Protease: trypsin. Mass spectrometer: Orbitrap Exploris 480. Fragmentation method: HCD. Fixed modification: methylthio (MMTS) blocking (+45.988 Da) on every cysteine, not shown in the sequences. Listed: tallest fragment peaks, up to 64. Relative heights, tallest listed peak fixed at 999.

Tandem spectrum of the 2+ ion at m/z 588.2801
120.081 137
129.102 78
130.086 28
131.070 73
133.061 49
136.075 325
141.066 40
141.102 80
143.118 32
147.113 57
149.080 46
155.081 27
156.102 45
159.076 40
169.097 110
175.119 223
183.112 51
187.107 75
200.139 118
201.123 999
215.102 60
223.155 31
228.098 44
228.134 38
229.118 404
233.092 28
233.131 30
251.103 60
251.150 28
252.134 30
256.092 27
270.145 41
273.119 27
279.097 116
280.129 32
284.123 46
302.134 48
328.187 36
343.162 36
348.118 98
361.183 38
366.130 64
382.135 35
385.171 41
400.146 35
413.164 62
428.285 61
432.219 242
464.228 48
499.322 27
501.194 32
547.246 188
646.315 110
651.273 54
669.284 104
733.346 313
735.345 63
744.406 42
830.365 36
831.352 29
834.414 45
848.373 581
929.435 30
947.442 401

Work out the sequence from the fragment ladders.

A precursor at m/z 588.2801 with charge 2+ means a neutral mass of 1174.546 Da.

We read the y series from the C-terminus, starting from water plus a proton (19.018):
y1 175.119: +156.101 = R
y ion 361.183: +186.064 = a gap that may be W, or A + D, or E + G (this step gives no order)
y ion 432.219: +71.036 = A
y ion 547.246: +115.027 = D
y ion 646.315: +99.069 = V
y ion 733.346: +87.031 = S
y ion 848.373: +115.027 = D
y ion 947.442: +99.069 = V
The last y ion falls 228.11 short of MH+, which corresponds to a gap that may be D + L/I, or E + V, or M + P (this step gives no order)

In the b series, reading runs from the N-terminus and begins at a proton (1.007):
b2 229.118: +228.111 = a gap that may be D + L/I, or E + V, or M + P (this step gives no order)
b3 328.187: +99.069 = V

Partial sequence: [228.111 Da]VDSVDA[186.064 Da]R.

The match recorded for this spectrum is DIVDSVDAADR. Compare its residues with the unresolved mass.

DI weighs 228.111, for the gap of 228.111.
AD weighs 186.064, for the gap of 186.064.
Its calculated mass is 1174.547 Da, and the precursor gives 1174.546.

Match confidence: 99%
Fragment ions: 175.119 y1; 361.183 y3; 432.219 y4; 547.246 y5; 646.315 y6; 733.346 y7; 848.373 y8; 947.442 y9; 229.118 b2; 328.187 b3; 273.119 y2-17; 830.365 y8-18; 831.352 y8-17; 929.435 y9-18; 201.123 a2; 169.097 internal-SV-18; 187.107 internal-SV; 215.102 internal-VD; 284.123 internal-VDS-18; 302.134 internal-VDS